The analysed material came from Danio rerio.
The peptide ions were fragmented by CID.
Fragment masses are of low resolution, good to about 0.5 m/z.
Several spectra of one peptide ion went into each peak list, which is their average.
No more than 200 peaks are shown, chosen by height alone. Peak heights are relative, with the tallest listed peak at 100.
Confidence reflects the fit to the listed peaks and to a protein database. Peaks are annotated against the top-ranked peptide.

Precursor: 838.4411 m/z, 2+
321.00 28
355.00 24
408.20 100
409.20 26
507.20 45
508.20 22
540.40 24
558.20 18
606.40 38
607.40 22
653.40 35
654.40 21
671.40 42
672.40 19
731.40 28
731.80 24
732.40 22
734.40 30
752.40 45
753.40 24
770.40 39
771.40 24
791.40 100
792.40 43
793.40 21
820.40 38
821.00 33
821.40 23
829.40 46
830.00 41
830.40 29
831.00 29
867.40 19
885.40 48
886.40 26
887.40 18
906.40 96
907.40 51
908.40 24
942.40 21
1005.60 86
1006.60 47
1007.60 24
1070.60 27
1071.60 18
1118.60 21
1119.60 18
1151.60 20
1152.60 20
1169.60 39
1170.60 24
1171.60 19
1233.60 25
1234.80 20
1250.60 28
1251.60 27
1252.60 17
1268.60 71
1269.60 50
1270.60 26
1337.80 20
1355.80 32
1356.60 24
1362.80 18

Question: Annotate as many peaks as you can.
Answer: 408.20 y4, 409.20 y4 iso1, 507.20 y5, 558.20 b5, 606.40 y6, 653.40 b6-H2O, 671.40 b6, 672.40 b6 iso1, 731.40 y14^2, 734.40 y7, 752.40 b7-H2O, 753.40 b7-H2O iso1, 770.40 b7, 771.40 b7 iso1, 791.40 y8, 792.40 y8 iso1, 829.40 prec-H2O^2, 867.40 b8-H2O, 885.40 b8, 886.40 b8 iso1, 906.40 y9, 907.40 y9 iso1, 942.40 b9, 1005.60 y10, 1006.60 y10 iso1, 1070.60 b10, 1071.60 b10 iso1, 1118.60 y11, 1119.60 y11 iso1, 1151.60 b11-H2O, 1152.60 b11-NH3, 1169.60 b11, 1170.60 b11 iso1, 1233.60 y12, 1250.60 b12-H2O, 1268.60 b12, 1269.60 b12 iso1, 1355.80 b13, 1362.80 y13

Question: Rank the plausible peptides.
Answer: TIVEDIVDGQVVSSSK, 99%

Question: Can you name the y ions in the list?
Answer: y4, y5, y6, y7, y8, y9, y10, y11, y12, y13 and y14.